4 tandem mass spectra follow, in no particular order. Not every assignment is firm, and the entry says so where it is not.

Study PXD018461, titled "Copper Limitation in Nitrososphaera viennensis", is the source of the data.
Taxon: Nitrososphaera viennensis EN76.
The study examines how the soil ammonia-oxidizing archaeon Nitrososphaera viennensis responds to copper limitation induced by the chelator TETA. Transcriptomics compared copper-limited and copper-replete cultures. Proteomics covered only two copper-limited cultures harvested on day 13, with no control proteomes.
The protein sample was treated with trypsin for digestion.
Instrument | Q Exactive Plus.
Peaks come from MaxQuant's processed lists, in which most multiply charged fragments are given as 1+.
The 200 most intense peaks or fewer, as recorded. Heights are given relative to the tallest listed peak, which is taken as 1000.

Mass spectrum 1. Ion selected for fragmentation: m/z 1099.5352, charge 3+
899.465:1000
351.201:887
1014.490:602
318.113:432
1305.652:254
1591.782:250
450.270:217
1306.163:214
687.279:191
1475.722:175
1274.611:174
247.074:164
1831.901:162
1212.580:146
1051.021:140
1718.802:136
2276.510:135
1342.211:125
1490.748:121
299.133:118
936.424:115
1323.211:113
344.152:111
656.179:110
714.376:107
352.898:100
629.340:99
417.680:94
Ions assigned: y3 +FGK at 351.201, y4 +V at 450.270, y6 +YT at 714.376, y8 +GQ at 899.465, y9 +D at 1014.490, y13 at 1475.722, y15 +KD at 1718.802, y16 +L at 1831.901, y23 2+ at 1305.652, b3 +AMD at 318.113, b7 at 687.279, internal MD at 247.074, internal PNS at 299.133, y23 2+ iso1 at 1306.163
Ranking:
1. AMDPNSAGSQFFIVLKDSNFLDGQYTVFGK (fairly high, 90%)
Error: -0.7 ppm; Bond coverage: 10 of 29

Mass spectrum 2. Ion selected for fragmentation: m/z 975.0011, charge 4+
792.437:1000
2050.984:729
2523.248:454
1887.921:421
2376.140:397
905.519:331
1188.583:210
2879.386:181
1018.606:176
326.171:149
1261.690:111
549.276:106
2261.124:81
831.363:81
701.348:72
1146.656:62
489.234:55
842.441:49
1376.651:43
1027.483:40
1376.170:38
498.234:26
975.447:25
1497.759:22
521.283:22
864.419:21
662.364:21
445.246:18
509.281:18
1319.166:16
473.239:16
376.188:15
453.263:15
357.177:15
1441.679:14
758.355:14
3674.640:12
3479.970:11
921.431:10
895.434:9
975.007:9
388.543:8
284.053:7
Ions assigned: y5 at 509.281, y8 +PSV at 792.437, y9 +I at 905.519, y9 2+ at 453.263, y10 +I at 1018.606, y12 +GA at 1146.656, y13 +D at 1261.690, b4 at 498.234, b7 +FAD at 831.363, b17 at 1887.921, b18 +Y at 2050.984, b20 +PL at 2261.124, b21 +D at 2376.140, b21 2+ at 1188.583, b24 2+ +FID at 1376.170, b26 +GA at 2879.386, p 4+ at 975.007, internal PLD at 326.171, internal IDGA at 357.177, internal LDF at 376.188, internal PLDF at 473.239, internal YPLD at 489.234, internal PSVAGH at 549.276, internal PLDFID at 701.348
Ranking:
1. REPDFADGSLTENTRVVYPLDFIDGAIIPSVAGHPK (fairly high, 90%)
Error: +0.2 ppm; Bond coverage: 12 of 35

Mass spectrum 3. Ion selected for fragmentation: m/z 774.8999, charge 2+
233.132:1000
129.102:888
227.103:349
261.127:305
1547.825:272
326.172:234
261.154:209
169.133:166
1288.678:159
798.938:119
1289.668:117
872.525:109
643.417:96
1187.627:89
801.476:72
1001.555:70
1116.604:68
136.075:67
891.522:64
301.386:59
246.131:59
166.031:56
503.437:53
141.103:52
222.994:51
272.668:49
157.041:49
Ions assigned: y2 +NK at 261.154, y6 at 643.417, y8 +AS at 801.476, y9 +A at 872.525, y10 +E at 1001.555, y11 +D at 1116.604, y12 +A at 1187.627, y13 +T at 1288.678, b2 +M[Oxidation]I at 261.127, y1-H2O at 129.102, a2 at 233.132
Ranking:
1. M[Oxidation]ITADEAASIGLVNK (high, 99%)
Error: -0.8 ppm; Bond coverage: 8 of 14

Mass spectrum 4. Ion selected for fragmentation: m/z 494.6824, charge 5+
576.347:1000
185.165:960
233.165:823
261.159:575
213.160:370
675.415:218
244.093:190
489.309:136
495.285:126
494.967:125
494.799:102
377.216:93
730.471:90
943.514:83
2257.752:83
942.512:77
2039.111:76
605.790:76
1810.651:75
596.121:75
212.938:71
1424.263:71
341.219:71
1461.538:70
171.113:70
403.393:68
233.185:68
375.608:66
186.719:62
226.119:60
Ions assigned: y4 at 489.309, y5 +S at 576.347, y6 +V at 675.415, b2 +LF at 261.159, y9-NH3 at 943.514, a2 at 233.165, internal IG at 171.113, internal LV-CO at 185.165, internal LV at 213.160
Ranking:
1. LFLVIGDTGIKHNTGDLVSSVRK (low, 60%)